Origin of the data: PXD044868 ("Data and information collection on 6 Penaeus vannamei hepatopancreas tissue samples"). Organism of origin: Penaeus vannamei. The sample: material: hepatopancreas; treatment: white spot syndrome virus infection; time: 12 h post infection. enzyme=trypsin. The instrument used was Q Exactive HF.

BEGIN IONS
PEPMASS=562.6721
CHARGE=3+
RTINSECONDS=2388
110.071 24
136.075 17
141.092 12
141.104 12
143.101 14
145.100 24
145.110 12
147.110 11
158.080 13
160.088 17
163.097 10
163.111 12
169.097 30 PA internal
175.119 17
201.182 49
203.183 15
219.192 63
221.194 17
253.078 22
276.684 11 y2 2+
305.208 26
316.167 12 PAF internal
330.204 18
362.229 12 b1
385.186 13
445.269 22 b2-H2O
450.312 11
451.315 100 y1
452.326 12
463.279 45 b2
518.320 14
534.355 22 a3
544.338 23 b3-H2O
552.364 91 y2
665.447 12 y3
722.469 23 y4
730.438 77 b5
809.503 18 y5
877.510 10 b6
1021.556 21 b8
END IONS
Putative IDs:
* [+304.2054]-GTVPAFSGLTK[+304.2054] (0.99)
Explained intensity: 54%; Protein: 4F2 cell-surface antigen heavy chain (C7M84_018064, A0A3R7PZ26); Species: Penaeus vannamei; Observed mass: 1684.994 Da